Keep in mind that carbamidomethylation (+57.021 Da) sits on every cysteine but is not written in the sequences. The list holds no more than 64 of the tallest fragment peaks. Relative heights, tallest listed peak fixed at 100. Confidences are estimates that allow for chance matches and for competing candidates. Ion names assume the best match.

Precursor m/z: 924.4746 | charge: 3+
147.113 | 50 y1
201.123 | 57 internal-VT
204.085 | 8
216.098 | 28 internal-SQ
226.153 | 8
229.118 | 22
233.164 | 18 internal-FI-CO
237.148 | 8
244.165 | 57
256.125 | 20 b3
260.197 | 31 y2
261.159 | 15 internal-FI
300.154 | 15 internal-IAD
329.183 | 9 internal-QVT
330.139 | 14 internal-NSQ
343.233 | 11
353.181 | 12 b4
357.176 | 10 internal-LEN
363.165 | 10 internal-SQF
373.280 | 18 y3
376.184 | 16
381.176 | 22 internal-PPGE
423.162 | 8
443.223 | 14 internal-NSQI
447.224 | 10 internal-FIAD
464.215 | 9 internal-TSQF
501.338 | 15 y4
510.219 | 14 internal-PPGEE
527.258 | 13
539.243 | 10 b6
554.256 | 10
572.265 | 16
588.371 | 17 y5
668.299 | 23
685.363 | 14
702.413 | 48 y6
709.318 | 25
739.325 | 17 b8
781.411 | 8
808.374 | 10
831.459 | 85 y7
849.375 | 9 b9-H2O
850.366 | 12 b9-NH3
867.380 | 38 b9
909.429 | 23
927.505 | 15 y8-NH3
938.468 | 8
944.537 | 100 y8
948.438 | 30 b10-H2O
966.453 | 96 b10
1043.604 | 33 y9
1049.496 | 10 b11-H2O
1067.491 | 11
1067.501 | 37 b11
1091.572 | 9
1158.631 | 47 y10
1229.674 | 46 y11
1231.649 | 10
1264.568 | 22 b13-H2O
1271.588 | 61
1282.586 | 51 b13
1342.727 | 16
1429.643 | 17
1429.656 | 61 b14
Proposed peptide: TGPPGEEAQVTSQFIADVLENSQIIK (firm)
PTMs: none | Elemental formula: C121H195N31O43 | Theoretical neutral mass: 2770.4025 Da | Share of listed intensity explained: 74% | Bond coverage: 20 of 25 | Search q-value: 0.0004 | Organism: Cricetulus griseus | Neutral mass: 2770.402 Da | Residues whose order the peaks leave open: T1-P3, G5-E6, E7-A8, S12-Q13

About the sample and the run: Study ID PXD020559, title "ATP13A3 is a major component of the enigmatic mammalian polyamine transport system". The sample under study is from Cricetulus griseus. Sample details: strain: CHO cells; material: cells; extract: membrane fraction. The proteins were cleaved with trypsin. The experiment used Q Exactive HF as its mass spectrometer. Note that fragments of known charge are reported as if singly charged.